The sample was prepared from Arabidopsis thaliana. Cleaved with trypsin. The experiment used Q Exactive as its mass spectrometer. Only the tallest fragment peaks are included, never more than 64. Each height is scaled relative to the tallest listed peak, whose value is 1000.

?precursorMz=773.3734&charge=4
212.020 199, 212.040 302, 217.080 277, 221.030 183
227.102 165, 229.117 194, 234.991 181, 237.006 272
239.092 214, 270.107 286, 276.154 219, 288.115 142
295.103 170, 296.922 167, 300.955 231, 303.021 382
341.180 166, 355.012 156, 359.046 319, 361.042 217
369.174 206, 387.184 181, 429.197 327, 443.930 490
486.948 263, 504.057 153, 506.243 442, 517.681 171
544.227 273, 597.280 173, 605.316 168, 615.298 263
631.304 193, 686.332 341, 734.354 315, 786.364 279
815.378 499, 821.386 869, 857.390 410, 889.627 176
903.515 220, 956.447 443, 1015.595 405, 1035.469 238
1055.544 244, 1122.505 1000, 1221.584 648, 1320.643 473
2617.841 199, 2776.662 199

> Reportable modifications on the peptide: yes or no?
The answer is no.

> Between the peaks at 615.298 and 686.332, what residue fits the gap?
The residue mass of alanine (A) is 71.037, which matches the gap of 71.034.

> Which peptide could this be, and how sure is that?
1) AESVVEAEPETTDIEAVVVSDVSEVTEEK (prob. 99%)

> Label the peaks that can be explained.
y2 276.154 | y4 506.243 | y5 605.316 | y6 734.354 | y7 821.386 | y9 1035.469 | y10 1122.505 | y11 1221.584 | y12 1320.643 | b3 288.115 | b4 387.184 | b6 615.298 | b7 686.332 | b8 815.378 | b3-H2O 270.107 | b4-H2O 369.174 | b6-H2O 597.280 | int(ES) 217.080 | int(EP) 227.102 | int(VE) 229.117 | int(VEAE) 429.197

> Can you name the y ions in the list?
y2, y4, y5, y6, y7, y9, y10, y11 and y12.

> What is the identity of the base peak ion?
m/z 1122.505 is identified as y10, representing the last 10 residues (SDVSEVTEEK), charge 1+.

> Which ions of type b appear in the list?
b3, b4, b6, b7 and b8.